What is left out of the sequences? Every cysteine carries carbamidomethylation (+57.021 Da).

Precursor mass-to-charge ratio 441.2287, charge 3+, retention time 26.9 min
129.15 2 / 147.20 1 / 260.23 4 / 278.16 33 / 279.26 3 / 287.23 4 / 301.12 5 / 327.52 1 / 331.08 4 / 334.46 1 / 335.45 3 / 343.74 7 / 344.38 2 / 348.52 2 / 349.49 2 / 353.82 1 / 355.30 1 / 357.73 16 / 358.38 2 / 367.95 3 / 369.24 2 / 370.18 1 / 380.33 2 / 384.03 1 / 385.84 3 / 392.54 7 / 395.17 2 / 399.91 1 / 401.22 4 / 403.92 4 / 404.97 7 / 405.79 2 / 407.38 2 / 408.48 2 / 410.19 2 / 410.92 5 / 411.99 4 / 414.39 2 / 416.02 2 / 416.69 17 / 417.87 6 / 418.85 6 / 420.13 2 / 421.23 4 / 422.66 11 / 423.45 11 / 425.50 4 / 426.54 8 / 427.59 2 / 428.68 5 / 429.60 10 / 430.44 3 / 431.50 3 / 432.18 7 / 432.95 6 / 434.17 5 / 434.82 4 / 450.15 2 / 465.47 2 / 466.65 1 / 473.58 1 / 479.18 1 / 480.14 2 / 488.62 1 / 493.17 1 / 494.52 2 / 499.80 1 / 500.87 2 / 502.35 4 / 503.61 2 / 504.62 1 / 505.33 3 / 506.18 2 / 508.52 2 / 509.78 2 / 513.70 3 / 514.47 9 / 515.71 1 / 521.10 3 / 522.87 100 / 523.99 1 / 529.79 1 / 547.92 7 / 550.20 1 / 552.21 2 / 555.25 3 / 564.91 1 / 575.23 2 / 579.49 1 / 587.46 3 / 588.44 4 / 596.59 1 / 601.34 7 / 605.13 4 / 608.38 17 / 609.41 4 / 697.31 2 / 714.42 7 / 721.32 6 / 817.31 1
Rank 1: INHHVISAGDMK [0.99]
Modifications: none | Chemical formula: C56H92N18O17S | Calculated monoisotopic mass: 1320.6609 Da | Precursor mass error: +2.6 ppm | Intensity explained: 45% | Cleavages seen: 7 of 11 | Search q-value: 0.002 | Precursor neutral mass: 1320.664 Da
Fragment assignments: 278.16 = y2, 357.73 = b6^2+, 401.22 = b7^2+, 410.92 = y8^2+, 432.18 = y4-18, 502.35 = b4, 522.87 = b10^2+, 547.92 = y10^2+, 588.44 = b11^2+, 601.34 = b5, 608.38 = y6, 609.41 = y6 iso1, 714.42 = b6, 721.32 = y7

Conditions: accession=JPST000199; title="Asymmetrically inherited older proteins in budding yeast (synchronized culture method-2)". The sample comes from Saccharomyces cerevisiae. Virgin G1 cells cell-surface biotinylated, one synchronized cycle with stable-isotope amino acid labelling of new proteins; mothers and daughters separated; proteins fractionated (24 fractions) and analysed by LC-MS/MS on LTQ Orbitrap. Sample conditions: run type: fraction series; material: mother cells; time: one synchronized cell cycle from virgin G1 cells; fraction: 16. Peptides were produced with trypsin as the protease. Measured on LTQ Orbitrap. Fragments were measured at unit resolution, so match them within 0.5 m/z.